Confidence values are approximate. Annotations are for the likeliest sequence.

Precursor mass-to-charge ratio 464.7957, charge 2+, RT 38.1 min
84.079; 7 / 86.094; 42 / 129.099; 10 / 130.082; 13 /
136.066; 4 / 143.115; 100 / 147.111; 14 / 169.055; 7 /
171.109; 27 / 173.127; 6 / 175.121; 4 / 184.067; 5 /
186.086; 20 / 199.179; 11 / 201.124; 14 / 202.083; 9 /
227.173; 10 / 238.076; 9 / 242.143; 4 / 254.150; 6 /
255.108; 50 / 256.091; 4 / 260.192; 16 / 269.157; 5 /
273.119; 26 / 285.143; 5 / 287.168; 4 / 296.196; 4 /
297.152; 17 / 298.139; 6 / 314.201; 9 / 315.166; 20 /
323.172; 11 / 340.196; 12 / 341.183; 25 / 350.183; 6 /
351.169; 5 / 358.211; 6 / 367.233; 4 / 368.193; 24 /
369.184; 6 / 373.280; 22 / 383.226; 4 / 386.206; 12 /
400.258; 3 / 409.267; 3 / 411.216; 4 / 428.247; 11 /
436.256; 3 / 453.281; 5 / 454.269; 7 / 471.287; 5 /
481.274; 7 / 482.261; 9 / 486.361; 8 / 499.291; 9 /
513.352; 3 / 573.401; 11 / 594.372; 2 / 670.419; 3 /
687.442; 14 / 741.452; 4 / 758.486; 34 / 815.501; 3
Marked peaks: 84.079 -> imm. K-NH3, 86.094 -> imm. L/I, 129.099 -> y1-H2O, 130.082 -> y1-NH3, 143.115 -> a2, 147.111 -> y1, 171.109 -> b2, 173.127 -> int. SI-CO, 184.067 -> int. NS-H2O, 186.086 -> int. AN, 199.179 -> int. IL-CO, 201.124 -> int. SI, 202.083 -> int. NS, 227.173 -> int. IL, 242.143 -> b3, 255.108 -> int. ANS-H2O, 260.192 -> y2, 273.119 -> int. ANS, 296.196 -> int. SIL-H2O, 297.152 -> int. NSI-H2O, 314.201 -> int. SIL, 315.166 -> int. NSI, 373.280 -> y3, 386.206 -> int. IANS, 428.247 -> int. NSIL, 486.361 -> y4, 573.401 -> y5, 670.419 -> y6-NH3, 687.442 -> y6, 741.452 -> y7-NH3, 758.486 -> y7
Match: GIANSILIK
Probability: 99%
PTMs: none
Formula: C42H77N11O12
Measured neutral mass: 927.577 Da
Order not shown by the fragments: G1-I2

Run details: Phosphopeptide enrichment by HAMMOC (hydroxy acid-modified metal oxide chromatography) followed by LC-MS/MS; some runs analyse a precipitate fraction. Enzyme: trypsin.